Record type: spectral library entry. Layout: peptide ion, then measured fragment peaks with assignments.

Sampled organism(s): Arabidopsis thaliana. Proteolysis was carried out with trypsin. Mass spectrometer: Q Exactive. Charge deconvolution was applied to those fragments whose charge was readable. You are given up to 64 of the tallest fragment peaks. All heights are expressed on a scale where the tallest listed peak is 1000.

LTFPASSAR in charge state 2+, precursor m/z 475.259
120.081  216 "F immonium"
129.102  23
141.102  19 "PA-CO internal"
142.123  23
166.053  56
169.097  13 "PA internal"
175.119  30 "y1"
187.144  67 "a2"
197.129  66 "b2-H2O"
212.103  13
215.139  60 "b2"
217.134  16 "FP-CO internal"
221.128  16 "TF-CO internal"
245.128  19 "FP internal"
249.124  16 "TF internal"
285.653  14 "y6-H2O++"
313.121  20
325.186  24
335.117  13
344.197  34 "b3-H2O"
420.220  65 "y4"
491.257  142 "y5"
571.284  10 "y6-NH3"
588.310  1000 "y6"
638.360  15
735.378  294 "y7"
765.396  13
768.368  40
806.419  14
828.400  373
836.427  64 "y8"
846.410  16
Certainty: confident

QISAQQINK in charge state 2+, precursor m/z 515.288
120.081  81
124.731  16
129.066  83
129.102  234 "y1-H2O"
129.106  17
130.086  23 "y1-NH3"
131.081  21 "SA-CO internal"
136.075  35
147.113  81 "y1"
159.076  30 "SA internal"
160.940  18
169.134  26
169.318  21
191.118  80
196.144  345
197.128  506
200.103  42 "AQ internal"
214.155  464 "a2"
224.139  64 "b2-H2O"
226.118  102
240.097  48
242.149  70 "b2"
244.129  80 "y2-NH3"
257.124  48 "QQ internal"
261.155  310 "y2"
287.134  37 "SAQ internal"
294.144  34
298.160  33
311.170  30 "b3-H2O"
312.155  80 "b3-NH3"
312.903  29
322.188  34
335.497  27
363.093  25
374.121  38
374.240  82 "y3"
381.679  28
415.193  197 "SAQQ internal"
428.508  32
446.108  57
450.698  33
485.271  193 "y4-NH3"
500.282  35 "a5"
502.297  130 "y4"
510.265  79 "b5-H2O"
511.251  57 "b5-NH3"
524.754  68
528.278  58 "b5"
532.271  33
613.331  185 "y5-NH3"
630.357  238 "y5"
638.326  252 "b6-H2O"
639.315  35 "b6-NH3"
682.294  60
701.395  73 "y6"
736.329  55
751.410  194 "b7-H2O"
788.423  1000 "y7"
810.359  39
921.820  37
1011.557  866
1025.668  34
Certainty: confident